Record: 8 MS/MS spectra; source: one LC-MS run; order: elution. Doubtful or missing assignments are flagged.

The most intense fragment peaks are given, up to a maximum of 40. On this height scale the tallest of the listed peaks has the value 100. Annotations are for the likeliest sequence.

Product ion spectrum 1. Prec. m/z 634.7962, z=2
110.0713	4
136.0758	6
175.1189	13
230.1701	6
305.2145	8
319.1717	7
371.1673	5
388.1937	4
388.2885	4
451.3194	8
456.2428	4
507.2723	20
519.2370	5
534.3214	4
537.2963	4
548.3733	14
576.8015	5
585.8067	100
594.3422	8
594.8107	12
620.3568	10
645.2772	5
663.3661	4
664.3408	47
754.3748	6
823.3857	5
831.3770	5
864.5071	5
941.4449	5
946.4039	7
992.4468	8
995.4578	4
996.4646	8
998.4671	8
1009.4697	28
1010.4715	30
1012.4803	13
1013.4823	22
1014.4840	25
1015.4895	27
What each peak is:
- y1+, 175.12
- y3+, 319.17
- b2+, 507.27
- b3+, 620.36
- y4-H3PO4+, 388.19
- y6-H3PO4+, 664.34
- prec-H3PO4++, 585.81
- imm. Y, 136.08
- cleaved tag, 305.21
Possible peptides:
1. (+304.21)-SDLYS(+79.97)SGR	95%

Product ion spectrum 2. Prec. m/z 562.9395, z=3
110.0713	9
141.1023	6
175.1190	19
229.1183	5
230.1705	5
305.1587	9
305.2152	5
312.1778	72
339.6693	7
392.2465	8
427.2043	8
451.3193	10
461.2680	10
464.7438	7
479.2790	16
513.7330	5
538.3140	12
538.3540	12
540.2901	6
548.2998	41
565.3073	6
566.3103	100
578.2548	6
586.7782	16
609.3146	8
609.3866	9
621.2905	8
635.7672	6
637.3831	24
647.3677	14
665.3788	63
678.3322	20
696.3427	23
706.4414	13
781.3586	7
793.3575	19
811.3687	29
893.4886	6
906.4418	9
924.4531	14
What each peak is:
- y1+, 175.12
- y2+, 312.18
- y3+, 427.20
- y4+, 540.29
- b1+, 392.25
- b2+, 479.28
- b3+, 566.31
- b4+, 665.38
- b6+, 893.49
- y5-H3PO4+, 609.31
- y5-H3PO4++, 305.16
- y6-H3PO4+, 696.34
- y7-H3PO4+, 811.37
- y8-H3PO4+, 924.45
- b2-H2O+, 461.27
- b3-H2O+, 548.30
- b4-H2O+, 647.37
- a3+, 538.31
- a4+, 637.38
- LD internal, 229.12
- imm. H, 110.07
- cleaved tag, 305.22
Possible peptides:
1. (+304.21)-SSSVLDSS(+79.97)LDHR	95%

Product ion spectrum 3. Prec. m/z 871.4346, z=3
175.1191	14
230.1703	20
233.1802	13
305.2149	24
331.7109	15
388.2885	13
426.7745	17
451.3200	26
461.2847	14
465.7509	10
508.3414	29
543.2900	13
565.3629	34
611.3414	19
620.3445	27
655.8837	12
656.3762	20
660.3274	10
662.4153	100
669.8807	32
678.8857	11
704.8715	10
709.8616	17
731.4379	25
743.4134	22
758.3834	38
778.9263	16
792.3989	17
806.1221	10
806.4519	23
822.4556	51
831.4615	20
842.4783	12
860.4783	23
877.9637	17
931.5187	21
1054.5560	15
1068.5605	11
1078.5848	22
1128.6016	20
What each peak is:
- y1+, 451.32
- y2+, 508.34
- y3+, 565.36
- y4+, 662.42
- y4++, 331.71
- b2++, 426.77
- b9++, 792.40
- y5-H3PO4+, 731.44
- y6-H3PO4+, 860.48
- y7-H3PO4+, 931.52
- y8-H3PO4+, 1078.58
- b3-H3PO4++, 461.28
- b7-H3PO4++, 620.34
- b7-H2O++, 660.33
- b8-H3PO4++, 669.88
- b8-H2O++, 709.86
- b9-H3PO4++, 743.41
- b10-H3PO4++, 778.93
- cleaved tag, 305.21
Possible peptides:
1. (+304.21)-K(+304.21)DS(+79.97)GSSSVFAES(+79.97)PGGK(+304.21)	55%
2. (+304.21)-K(+304.21)DSGSSS(+79.97)VFAES(+79.97)PGGK(+304.21)	20%
3. (+304.21)-K(+304.21)DSGSS(+79.97)SVFAES(+79.97)PGGK(+304.21)	15%
4. (+304.21)-K(+304.21)DSGS(+79.97)SSVFAES(+79.97)PGGK(+304.21)	10%

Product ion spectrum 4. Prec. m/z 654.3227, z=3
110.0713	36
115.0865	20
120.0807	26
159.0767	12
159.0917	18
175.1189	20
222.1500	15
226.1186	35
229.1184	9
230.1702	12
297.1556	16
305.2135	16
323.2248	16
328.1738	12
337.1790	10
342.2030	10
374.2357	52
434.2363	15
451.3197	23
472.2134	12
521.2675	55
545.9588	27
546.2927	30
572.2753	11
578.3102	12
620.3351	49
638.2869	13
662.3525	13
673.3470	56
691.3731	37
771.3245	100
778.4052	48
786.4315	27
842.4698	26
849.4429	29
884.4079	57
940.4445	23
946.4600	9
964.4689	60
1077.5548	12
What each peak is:
- y1+, 175.12
- y4+, 434.24
- y5+, 521.27
- y6+, 620.34
- y7+, 691.37
- y8+, 778.41
- y9+, 849.44
- y10+, 964.47
- y11+, 1077.55
- b1+, 472.21
- b4+, 771.32
- b5+, 884.41
- y10-H2O+, 946.46
- b3-H2O+, 638.29
- b4-H3PO4+, 673.35
- b5-H3PO4+, 786.43
- AS internal, 159.08
- DL internal, 229.12
- DLL internal, 342.20
- cleaved tag, 305.21
Possible peptides:
1. (+304.21)-S(+79.97)PSDLLDASAVSATSR	99%

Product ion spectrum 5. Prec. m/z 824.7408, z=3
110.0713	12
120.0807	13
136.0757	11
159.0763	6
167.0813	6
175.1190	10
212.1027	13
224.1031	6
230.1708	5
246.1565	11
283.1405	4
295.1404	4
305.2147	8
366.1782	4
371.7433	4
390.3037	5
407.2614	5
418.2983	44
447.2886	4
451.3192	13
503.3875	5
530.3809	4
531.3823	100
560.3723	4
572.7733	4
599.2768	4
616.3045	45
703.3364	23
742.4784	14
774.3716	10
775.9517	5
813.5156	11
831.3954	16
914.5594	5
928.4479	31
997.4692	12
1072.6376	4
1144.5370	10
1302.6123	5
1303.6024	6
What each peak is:
- y1+, 175.12
- y2+, 246.16
- y6+, 616.30
- y7+, 703.34
- y8+, 774.37
- y9+, 831.40
- y10+, 928.45
- b1+, 418.30
- b2+, 531.38
- b4+, 742.48
- b5+, 813.52
- b6+, 914.56
- b8+, 1072.64
- y6-NH3+, 599.28
- y11-H3PO4+, 997.47
- y12-H3PO4+, 1144.54
- y12-H3PO4++, 572.77
- y14-H3PO4+, 1302.61
- a1+, 390.30
- a2+, 503.39
- TG internal, 159.08
- PN internal, 212.10
- PNA internal, 283.14
- imm. F, 120.08
- cleaved tag, 305.21
Possible peptides:
1. (+304.21)-LIPNATGTGTFS(+79.97)PGASPGSEAR	99%

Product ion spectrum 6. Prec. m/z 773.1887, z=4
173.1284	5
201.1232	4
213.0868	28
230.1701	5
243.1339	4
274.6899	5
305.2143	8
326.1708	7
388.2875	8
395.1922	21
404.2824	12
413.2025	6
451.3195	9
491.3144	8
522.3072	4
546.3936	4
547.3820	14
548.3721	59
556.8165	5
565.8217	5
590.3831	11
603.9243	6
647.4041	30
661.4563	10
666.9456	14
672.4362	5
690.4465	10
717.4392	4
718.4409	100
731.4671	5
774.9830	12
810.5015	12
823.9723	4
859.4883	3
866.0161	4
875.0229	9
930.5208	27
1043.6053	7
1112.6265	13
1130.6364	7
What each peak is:
- y1+, 451.32
- y2+, 548.37
- y2++, 274.69
- y3+, 661.46
- y4++, 547.38
- y5++, 603.92
- y9++, 823.97
- y10++, 859.49
- b1+, 404.28
- b2+, 491.31
- b3+, 590.38
- b4+, 647.40
- b5+, 718.44
- b7+, 930.52
- b8+, 1043.61
- b9+, 1130.64
- y7-H3PO4++, 666.95
- y8-H3PO4++, 731.47
- y9-H3PO4++, 774.98
- y10-H3PO4++, 810.50
- y11-H3PO4++, 875.02
- b9-H2O+, 1112.63
- a5+, 690.45
- LS-CO internal, 173.13
- LS internal, 201.12
- PD internal, 213.09
- LE internal, 243.13
- PDL internal, 326.17
- PDLS internal, 413.20
- IK(+304.21) internal, 546.39
- cleaved tag, 305.21
Possible peptides:
1. (+304.21)-VSVGAPDLSLEASEGS(+79.97)IK(+304.21)LPK(+304.21)	98%

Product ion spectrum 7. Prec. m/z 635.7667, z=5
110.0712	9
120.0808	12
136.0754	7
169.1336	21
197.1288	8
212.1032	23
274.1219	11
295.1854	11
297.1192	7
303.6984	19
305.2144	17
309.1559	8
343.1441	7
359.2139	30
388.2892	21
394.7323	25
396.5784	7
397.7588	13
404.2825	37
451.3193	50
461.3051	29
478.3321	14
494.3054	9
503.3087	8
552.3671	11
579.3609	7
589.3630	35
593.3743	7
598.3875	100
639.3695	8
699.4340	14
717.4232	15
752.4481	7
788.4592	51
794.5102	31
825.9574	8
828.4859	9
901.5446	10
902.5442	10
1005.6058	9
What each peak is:
- y1+, 451.32
- y2+, 598.39
- y4+, 794.51
- y4++, 397.76
- y6+, 1005.61
- y6++, 503.31
- b1+, 404.28
- b2+, 461.31
- b3+, 589.36
- b4+, 717.42
- b5+, 788.46
- b6+, 901.54
- PV-CO internal, 169.13
- PV internal, 197.13
- PN internal, 212.10
- LC(+57.02) internal, 274.12
- PNP internal, 309.16
- PSK(+304.21)PN internal, 828.49
- imm. F, 120.08
- cleaved tag, 305.21
- b6+ M+1, 902.54
Possible peptides:
1. (+304.21)-VGQQAIVLC(+57.02)IS(+79.97)PSK(+304.21)PNPVFK(+304.21)	85%
2. (+304.21)-VGQQAIVLC(+57.02)ISPS(+79.97)K(+304.21)PNPVFK(+304.21)	15%

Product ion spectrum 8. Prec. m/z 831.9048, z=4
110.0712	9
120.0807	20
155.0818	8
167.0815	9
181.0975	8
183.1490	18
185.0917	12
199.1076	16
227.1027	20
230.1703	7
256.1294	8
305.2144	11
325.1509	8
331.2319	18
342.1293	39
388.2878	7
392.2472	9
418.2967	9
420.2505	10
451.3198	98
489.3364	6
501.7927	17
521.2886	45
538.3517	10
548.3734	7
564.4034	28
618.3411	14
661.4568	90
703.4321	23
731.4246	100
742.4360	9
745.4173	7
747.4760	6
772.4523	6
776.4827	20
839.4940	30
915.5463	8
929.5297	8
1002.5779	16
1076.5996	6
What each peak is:
- y1+, 451.32
- y2+, 564.40
- y3+, 661.46
- y3++, 331.23
- y4+, 776.48
- y6+, 1002.58
- y6++, 501.79
- b1+, 392.25
- b2+, 521.29
- b3+, 618.34
- b4+, 731.42
- b6+, 929.53
- b7+, 1076.60
- a4+, 703.43
- PT-H2O internal, 181.10
- PT internal, 199.11
- EP internal, 227.10
- PED internal, 342.13
- imm. F, 120.08
- cleaved tag, 305.21
Possible peptides:
1. (+304.21)-SEPLPTFNQFS(+79.97)PISS(+79.97)PEPEDPIK(+304.21)	65%
2. (+304.21)-SEPLPTFNQFS(+79.97)PIS(+79.97)SPEPEDPIK(+304.21)	15%
3. (+304.21)-SEPLPTFNQFSPIS(+79.97)S(+79.97)PEPEDPIK(+304.21)	15%

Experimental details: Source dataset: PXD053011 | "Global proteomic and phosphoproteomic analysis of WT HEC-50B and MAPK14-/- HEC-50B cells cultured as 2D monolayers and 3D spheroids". Source species: Homo sapiens. Enzyme used for proteolysis: trypsin. Spectra were acquired by HCD fragmentation; the instrument was Orbitrap Exploris 480.